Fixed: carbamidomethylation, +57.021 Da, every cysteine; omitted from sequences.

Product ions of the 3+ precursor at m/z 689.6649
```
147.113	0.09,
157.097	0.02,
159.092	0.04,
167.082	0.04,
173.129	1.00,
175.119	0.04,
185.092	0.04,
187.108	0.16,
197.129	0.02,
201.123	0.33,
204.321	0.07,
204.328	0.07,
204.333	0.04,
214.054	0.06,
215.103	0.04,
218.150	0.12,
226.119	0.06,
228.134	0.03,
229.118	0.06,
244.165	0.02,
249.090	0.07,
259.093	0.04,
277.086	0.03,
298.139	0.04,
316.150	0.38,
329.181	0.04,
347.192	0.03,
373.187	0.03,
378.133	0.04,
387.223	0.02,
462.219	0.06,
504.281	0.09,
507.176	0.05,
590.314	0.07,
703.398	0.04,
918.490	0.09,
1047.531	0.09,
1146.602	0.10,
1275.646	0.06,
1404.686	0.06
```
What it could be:
#1 SLDVTM(ox)EEVESQIKDEAK 99%
Elemental formula: C85H143N21O36S
Calculated monoisotopic mass: 2065.9725 Da
Error: +0.2 ppm
Bond coverage: 13 of 17
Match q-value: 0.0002
Measured neutral mass: 2065.973 Da
Residues the ladder does not order: S1-L2, V4-M6, S11-Q12
Marked peaks: a2 (173.129), b3 (316.150), b2 (201.123), internal-DV-CO (187.108), y2 (218.150), y10 (1146.602), y8 (918.490), y1 (147.113), y9 (1047.531), internal-TM(ox) (249.090), y5 (590.314), y12 (1404.686), y11 (1275.646), y4 (462.219), internal-LD (229.118), internal-TM(ox)EE (507.176), internal-TM(ox)E (378.133), y6 (703.398), b3-H2O (298.139), internal-DV (215.103), y3-H2O (329.181), internal-EE (259.093), y3 (347.192), internal-M(ox)E (277.086)

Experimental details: Cleaved with trypsin. What were the spectra measured on? Q Exactive.